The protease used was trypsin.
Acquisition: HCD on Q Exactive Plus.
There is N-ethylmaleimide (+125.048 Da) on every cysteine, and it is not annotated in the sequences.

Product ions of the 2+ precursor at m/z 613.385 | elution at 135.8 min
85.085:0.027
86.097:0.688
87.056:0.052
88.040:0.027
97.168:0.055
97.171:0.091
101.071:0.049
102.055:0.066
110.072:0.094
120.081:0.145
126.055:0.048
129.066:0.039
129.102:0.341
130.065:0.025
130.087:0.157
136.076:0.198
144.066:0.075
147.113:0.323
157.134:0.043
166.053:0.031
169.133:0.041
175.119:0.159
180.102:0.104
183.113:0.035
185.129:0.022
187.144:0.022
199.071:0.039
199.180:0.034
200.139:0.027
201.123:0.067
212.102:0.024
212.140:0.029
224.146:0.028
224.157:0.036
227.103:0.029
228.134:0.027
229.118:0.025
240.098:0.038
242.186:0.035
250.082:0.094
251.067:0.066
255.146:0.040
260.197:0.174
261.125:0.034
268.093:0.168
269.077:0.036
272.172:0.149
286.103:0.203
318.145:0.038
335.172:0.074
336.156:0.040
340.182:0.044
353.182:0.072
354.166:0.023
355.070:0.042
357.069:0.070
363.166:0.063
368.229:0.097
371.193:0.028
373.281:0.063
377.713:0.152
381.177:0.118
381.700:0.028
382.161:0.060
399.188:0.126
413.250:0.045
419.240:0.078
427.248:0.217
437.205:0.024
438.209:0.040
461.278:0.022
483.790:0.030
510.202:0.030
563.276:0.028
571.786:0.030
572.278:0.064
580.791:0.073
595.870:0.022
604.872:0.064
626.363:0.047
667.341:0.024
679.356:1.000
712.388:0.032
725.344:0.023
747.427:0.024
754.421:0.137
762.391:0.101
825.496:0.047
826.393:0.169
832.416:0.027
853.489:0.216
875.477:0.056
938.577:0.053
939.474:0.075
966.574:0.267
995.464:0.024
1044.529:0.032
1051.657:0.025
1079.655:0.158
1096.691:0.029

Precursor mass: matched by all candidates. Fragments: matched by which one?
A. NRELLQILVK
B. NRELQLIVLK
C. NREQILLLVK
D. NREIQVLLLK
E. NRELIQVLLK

Answer: E, NRELIQVLLK.

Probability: 98%
Interpreted peaks:
86.097 → Imm-L/I
87.056 → a1
101.071 → Imm-Q
102.055 → Imm-E
129.102 → y1-H2O
130.087 → y1-NH3
147.113 → y1
242.186 → y2-H2O
260.197 → y2
373.281 → y3
377.713 → b6(2+)
427.248 → b7(2+)
483.790 → b8(2+)
604.872 → p-NH3(2+)
626.363 → b5
754.421 → b6
825.496 → a7
853.489 → b7
938.577 → a8
966.574 → b8
1051.657 → a9
1079.655 → b9